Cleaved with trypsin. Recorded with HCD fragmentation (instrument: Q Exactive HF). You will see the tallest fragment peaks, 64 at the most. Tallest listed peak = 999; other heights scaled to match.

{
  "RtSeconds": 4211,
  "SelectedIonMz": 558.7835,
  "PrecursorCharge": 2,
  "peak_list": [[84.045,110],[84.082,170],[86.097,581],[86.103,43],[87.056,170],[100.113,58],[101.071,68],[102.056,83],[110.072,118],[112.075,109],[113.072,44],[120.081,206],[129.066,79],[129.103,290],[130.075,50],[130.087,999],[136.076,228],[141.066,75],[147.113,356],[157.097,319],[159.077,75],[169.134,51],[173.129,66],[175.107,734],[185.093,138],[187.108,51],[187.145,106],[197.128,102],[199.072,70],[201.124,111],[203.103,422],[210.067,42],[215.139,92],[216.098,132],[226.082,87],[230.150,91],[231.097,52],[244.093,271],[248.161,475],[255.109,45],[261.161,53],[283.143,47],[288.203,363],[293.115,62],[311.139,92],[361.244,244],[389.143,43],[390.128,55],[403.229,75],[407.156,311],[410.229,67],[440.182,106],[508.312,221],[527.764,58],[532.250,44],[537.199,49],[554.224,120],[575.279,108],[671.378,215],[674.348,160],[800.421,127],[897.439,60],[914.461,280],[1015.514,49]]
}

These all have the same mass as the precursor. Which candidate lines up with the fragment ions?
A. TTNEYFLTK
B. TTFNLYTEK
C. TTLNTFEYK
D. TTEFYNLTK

A, which is TTNEYFLTK. Matched fragment ions of the b and y series: 9 for A, 4 for B, 4 for C and 6 for D.

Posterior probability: 99%
What each peak is: y1 (147.113) | y2 (248.161) | y3 (361.244) | y4 (508.312) | y5 (671.378) | y6 (800.421) | y7 (914.461) | y8 (1015.514) | b2 (203.103) | y1-H2O (129.103) | y1-NH3 (130.087) | y2-H2O (230.150) | y7-NH3 (897.439) | b2-H2O (185.093) | a2 (175.107) | internal LT-CO (187.145) | internal LT-H2O (197.128) | internal LT (215.139) | internal TN (216.098) | internal NE-H2O (226.082) | internal NE (244.093) | internal FL (261.161) | internal YF-CO (283.143) | internal EY (293.115) | internal YF (311.139) | internal NEY-H2O (389.143) | internal NEY (407.156) | internal EYF (440.182) | internal NEYF (554.224) | immonium E-H2O (84.045) | immonium K-NH3 (84.082) | immonium L/I (86.097) | immonium N (87.056) | immonium E (102.056) | immonium F (120.081) | immonium Y (136.076)